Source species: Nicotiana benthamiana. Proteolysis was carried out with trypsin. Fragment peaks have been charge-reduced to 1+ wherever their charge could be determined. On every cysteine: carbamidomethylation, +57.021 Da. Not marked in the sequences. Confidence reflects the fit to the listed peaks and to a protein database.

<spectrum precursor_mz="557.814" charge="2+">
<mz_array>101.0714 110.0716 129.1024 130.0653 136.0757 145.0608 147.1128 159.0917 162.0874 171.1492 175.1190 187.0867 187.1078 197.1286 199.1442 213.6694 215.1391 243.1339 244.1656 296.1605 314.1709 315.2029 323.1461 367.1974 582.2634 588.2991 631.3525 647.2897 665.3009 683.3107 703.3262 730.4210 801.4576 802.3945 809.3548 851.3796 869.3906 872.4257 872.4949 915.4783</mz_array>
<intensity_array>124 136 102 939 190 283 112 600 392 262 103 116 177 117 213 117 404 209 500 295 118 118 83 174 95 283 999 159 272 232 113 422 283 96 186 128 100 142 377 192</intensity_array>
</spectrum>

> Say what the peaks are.
175.1190 → y1
631.3525 → y6
730.4210 → y7
801.4576 → y8
872.4949 → y9
243.1339 → b2
314.1709 → b3
296.1605 → b3-H2O
367.1974 → b4-H2O
215.1391 → a2
101.0714 → immonium Q

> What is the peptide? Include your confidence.
ELAAVGQAVTR - 0.99